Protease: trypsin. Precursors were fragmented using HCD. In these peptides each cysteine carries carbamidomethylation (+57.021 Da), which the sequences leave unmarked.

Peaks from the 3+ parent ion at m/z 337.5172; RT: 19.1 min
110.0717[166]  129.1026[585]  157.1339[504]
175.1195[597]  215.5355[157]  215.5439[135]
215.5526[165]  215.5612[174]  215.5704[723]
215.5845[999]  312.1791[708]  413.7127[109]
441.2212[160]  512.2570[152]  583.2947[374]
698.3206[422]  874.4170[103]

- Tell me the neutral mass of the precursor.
  Applying (m/z − 1.00728) × 3 yields 1009.530 Da.

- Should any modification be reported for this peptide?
  No, there is none to report.

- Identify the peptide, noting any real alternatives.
  - ALKDAAEHR (very strong)

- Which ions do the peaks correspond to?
  imm(H) = 110.0717, a(2) = 157.1339, y(1) = 175.1195, y(2) = 312.1791, y(7)^2 = 413.7127, y(3) = 441.2212, y(4) = 512.2570, y(5) = 583.2947, y(6) = 698.3206

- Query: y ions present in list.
  y1, y2, y3, y4, y5, y6 and y7.